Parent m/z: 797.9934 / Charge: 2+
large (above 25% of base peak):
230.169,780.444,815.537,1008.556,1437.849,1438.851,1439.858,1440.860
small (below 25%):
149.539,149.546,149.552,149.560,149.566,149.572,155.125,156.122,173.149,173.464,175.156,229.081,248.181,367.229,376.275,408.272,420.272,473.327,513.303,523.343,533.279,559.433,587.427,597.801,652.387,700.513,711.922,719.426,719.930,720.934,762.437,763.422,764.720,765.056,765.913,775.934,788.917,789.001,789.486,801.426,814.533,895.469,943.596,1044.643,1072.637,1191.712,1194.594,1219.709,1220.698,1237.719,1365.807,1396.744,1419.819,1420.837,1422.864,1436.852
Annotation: tag ion at 230.169; y1 at 376.275; y2 at 523.343; a1 at 559.433; b1 at 587.427; y3 at 652.387; b2 at 700.513; y4-H2O at 762.437; y4-NH3 at 763.422; y4 at 780.444; b3 at 815.537; y5 at 895.469; b4 at 943.596; y6 at 1008.556; a5 at 1044.643; b5 at 1072.637; a6 at 1191.712; b6 at 1219.709
ID: (tmt)-K(tmt)LDQEFK(tmt), probability 99%
Chemical formula: C65[13C]12H126N13[15N]3O19
Calculated mass: 1593.9699 Da
Protein match: YAG7-like dimerisation domain-containing protein (CTHT_0006480, G0RYF2)
Position in protein: 132-138
Neutral mass: 1593.972 Da
Residues whose order the peaks leave open: none

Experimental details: Sample: Thermochaetoides thermophila. Sample conditions: strain: CGMCC 3.17990; material: mycelium; medium: CCM medium; time: 3 days growth; temperature: 30, 50 and 55 °C mixed in one TMT set; fraction: 5. Proteins were subjected to digestion with trypsin. Acquisition details: instrument Q Exactive Plus, fragmentation HCD.